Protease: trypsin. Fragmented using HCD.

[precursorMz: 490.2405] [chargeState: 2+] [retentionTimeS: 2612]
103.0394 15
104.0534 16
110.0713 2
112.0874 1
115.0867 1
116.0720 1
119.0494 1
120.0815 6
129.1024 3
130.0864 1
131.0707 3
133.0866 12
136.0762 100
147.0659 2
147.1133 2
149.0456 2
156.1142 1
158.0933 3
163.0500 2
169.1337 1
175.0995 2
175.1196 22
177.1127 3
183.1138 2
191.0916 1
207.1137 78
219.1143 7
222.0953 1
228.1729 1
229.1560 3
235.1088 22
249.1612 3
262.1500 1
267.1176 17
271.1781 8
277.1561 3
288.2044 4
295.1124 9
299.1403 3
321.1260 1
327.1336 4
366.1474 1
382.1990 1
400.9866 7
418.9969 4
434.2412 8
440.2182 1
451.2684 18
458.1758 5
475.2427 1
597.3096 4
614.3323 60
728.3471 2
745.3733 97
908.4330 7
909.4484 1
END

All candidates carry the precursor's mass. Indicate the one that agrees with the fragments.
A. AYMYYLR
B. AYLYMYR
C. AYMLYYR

Best fit: A
Matched fragment ions of the b and y series: 8 for A, 4 for B and 6 for C.

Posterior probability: 99%
Peaks accounted for:
175.1196	y1
288.2044	y2
451.2684	y3
614.3323	y4
745.3733	y5
908.4330	y6
235.1088	b2
366.1474	b3
158.0933	y1-NH3
271.1781	y2-NH3
434.2412	y3-NH3
597.3096	y4-NH3
728.3471	y5-NH3
207.1137	a2
249.1612	int YL-CO
267.1176	int YM-CO
277.1561	int YL
295.1124	int YM
299.1403	int YY-CO
327.1336	int YY
440.2182	int YYL
458.1758	int YMY
104.0534	Imm-M
112.0874	Imm-R-NH3
136.0762	Imm-Y